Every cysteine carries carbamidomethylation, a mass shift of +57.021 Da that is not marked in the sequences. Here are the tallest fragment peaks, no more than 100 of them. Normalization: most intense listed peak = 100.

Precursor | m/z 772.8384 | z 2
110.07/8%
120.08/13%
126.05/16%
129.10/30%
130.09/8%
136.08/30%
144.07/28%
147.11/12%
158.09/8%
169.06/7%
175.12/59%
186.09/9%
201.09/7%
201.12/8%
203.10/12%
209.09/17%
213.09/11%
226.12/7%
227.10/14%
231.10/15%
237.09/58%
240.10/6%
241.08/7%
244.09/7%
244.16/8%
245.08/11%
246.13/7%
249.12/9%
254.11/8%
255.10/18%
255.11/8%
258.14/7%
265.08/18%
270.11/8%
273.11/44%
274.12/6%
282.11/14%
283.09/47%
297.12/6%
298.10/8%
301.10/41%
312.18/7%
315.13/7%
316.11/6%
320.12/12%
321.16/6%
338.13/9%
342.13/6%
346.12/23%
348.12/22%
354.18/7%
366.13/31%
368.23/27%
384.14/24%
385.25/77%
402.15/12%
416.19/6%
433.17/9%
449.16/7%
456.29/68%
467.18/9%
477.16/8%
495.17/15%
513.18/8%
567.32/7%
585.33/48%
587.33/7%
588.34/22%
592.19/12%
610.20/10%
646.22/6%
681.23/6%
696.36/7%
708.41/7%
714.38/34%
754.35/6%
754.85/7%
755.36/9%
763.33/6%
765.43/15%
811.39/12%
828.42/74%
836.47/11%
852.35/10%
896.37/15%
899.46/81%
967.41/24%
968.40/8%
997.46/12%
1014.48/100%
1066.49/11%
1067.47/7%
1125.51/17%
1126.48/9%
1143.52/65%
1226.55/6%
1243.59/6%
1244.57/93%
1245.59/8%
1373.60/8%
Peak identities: {"144.07": "a1", "158.09": "y1-NH3", "175.12": "y1", "186.09": "internal-AN", "201.09": "internal-EA", "203.10": "internal-ET-CO", "213.09": "internal-ET-H2O", "231.10": "internal-ET", "244.09": "internal-NE", "245.08": "internal-ED", "273.11": "a2", "283.09": "b2-H2O", "297.12": "internal-ANE-H2O", "298.10": "internal-EDA-H2O", "301.10": "b2", "315.13": "internal-ANE", "316.11": "internal-EDA", "346.12": "internal-TED", "368.23": "y3-NH3", "384.14": "b3-H2O", "385.25": "y3", "402.15": "b3", "456.29": "y4", "513.18": "b4-H2O", "567.32": "y5-H2O", "585.33": "y5", "646.22": "b5", "696.36": "y6-H2O", "714.38": "y6", "811.39": "y7-NH3", "828.42": "y7", "899.46": "y8", "997.46": "y9-NH3", "1014.48": "y9", "1125.51": "y10-H2O", "1143.52": "y10", "1244.57": "y11"}
Interpretation: (ac)-EETEDANEEAPLR [0.99]
Chemical formula: C62H97N17O29
Error: -1.0 ppm
Backbone bonds with an ion: 10 of 12
Source protein: Sarcalumenin (SRL, Q86TD4)
Species: Homo sapiens
Neutral mass: 1543.662 Da
Order not shown by the fragments: E1-E2, P11-L12

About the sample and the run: Species: Homo sapiens. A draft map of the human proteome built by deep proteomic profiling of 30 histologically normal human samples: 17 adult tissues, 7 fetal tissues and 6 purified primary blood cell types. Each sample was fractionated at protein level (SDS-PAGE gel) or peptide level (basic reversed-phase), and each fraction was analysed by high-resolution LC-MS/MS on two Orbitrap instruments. Conditions of this sample: clinical group: histologically normal; time: adult; material: heart; extract: SDS-PAGE gel protein fractionation; method: gel fractionation, LTQ Orbitrap Elite; fraction: 12. The data were collected using HCD fragmentation.